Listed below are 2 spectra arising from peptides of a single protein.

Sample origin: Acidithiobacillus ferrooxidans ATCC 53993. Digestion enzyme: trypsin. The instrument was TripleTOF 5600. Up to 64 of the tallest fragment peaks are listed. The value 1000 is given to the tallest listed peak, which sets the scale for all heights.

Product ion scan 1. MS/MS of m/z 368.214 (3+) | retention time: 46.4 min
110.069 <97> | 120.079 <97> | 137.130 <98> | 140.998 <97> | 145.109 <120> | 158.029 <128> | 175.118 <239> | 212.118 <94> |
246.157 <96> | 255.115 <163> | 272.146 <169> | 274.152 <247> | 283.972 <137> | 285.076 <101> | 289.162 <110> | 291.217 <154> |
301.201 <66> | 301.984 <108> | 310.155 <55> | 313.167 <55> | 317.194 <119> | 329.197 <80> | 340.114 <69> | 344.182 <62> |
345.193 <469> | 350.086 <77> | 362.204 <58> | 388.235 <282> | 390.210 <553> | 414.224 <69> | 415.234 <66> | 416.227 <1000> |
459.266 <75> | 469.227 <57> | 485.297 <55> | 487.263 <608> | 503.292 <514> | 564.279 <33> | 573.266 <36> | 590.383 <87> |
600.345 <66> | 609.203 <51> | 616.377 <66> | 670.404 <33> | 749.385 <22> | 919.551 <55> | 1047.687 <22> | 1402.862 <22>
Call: (itraq4)-EAAAIITNR (99%)
Ions assigned:
* 175.118 = y1
* 289.162 = y2
* 390.210 = y3
* 503.292 = y4
* 616.377 = y5
* 274.152 = b1
* 345.193 = b2
* 416.227 = b3
* 487.263 = b4
* 600.345 = b5
* 246.157 = a1
* 317.194 = a2
* 388.235 = a3
* 459.266 = a4
* 145.109 = tag ion

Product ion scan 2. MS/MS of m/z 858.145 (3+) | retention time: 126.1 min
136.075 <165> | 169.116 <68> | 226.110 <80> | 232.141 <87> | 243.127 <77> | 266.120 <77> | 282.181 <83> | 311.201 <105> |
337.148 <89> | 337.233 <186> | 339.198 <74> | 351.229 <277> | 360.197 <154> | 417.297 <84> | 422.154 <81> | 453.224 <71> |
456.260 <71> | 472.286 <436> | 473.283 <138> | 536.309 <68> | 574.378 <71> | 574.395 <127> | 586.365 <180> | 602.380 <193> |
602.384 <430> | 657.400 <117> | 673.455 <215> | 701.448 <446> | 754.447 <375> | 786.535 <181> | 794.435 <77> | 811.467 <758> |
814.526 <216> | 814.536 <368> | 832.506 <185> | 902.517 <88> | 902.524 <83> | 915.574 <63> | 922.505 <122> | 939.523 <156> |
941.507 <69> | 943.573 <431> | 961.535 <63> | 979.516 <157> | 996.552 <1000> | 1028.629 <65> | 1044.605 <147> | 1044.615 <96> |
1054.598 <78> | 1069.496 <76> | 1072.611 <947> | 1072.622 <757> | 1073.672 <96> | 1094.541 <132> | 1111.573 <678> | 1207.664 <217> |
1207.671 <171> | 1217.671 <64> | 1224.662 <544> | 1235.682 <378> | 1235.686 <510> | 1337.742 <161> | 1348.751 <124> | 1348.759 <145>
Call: (itraq4)-K(itraq4)GQVLEEYILDGQGPALIQGR (99%)
Ions assigned:
* 232.141 = y2
* 360.197 = y3
* 473.283 = y4
* 586.365 = y5
* 657.400 = y6
* 754.447 = y7
* 811.467 = y8
* 939.523 = y9
* 996.552 = y10
* 1111.573 = y11
* 1224.662 = y12
* 1337.742 = y13
* 417.297 = b1
* 602.384 = b3
* 701.448 = b4
* 351.229 = b4++
* 814.536 = b5
* 943.573 = b6
* 472.286 = b6++
* 1072.622 = b7
* 1235.686 = b8
* 1348.759 = b9
* 456.260 = y4-NH3
* 794.435 = y8-NH3
* 922.505 = y9-NH3
* 979.516 = y10-NH3
* 1094.541 = y11-NH3
* 1054.598 = b7-H2O
* 1217.671 = b8-H2O
* 574.395 = a3
* 673.455 = a4
* 786.535 = a5
* 915.574 = a6
* 1044.615 = a7
* 282.181 = internal PAL
* 339.198 = internal GPAL
* 422.154 = internal EEY
* 136.075 = Imm-Y

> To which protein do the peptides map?
Phosphoenolpyruvate synthase (DN052_00360, A0A2W1KGQ2).

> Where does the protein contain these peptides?
KGQVLEEYILDGQGPALIQGR (347-367), EAAAIITNR (411-419).

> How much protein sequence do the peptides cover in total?
Of 803 residues, they cover 30 (4%).